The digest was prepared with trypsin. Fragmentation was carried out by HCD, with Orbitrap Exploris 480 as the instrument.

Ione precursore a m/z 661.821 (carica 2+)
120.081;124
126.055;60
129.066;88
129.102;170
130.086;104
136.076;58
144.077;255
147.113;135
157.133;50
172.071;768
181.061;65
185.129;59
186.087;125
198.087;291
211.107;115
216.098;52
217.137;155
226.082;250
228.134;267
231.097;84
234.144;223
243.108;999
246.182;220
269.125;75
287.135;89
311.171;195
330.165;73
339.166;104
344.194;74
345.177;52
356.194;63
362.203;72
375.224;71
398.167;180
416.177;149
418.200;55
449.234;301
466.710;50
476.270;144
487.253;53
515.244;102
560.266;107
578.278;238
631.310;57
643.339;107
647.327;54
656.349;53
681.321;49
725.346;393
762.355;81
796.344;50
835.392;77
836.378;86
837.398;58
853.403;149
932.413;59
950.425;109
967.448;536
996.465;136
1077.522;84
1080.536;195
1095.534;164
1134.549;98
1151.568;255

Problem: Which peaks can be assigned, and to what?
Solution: 147.11 y1 +K, 234.14 y2 +S, 362.20 y3 +Q, 449.23 y4 +S, 578.28 y5 +E, 725.35 y6 +F, 853.40 y7 +Q, 967.45 y8 +N, 1080.54 y9 +L, 1151.57 y10 +A, 172.07 b1 +[+43.0058]-Q, 243.11 b2 +A, 356.19 b3 +L, 129.10 y1-H2O, 130.09 y1-NH3, 344.19 y3-H2O, 345.18 y3-NH3, 560.27 y5-H2O, 835.39 y7-H2O, 836.38 y7-NH3, 418.20 y7-H2O++, 950.43 y8-NH3, 1134.55 y10-NH3, 226.08 b2-NH3, 339.17 b3-NH3, 144.08 a1, 157.13 AL-CO internal, 185.13 AL internal, 198.09 SQ-H2O internal, 216.10 SQ internal, 228.13 LN internal, 120.08 imm. F

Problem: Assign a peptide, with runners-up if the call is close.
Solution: [+43.0058]-QALNQFESQSK
Match confidence: probable, 90%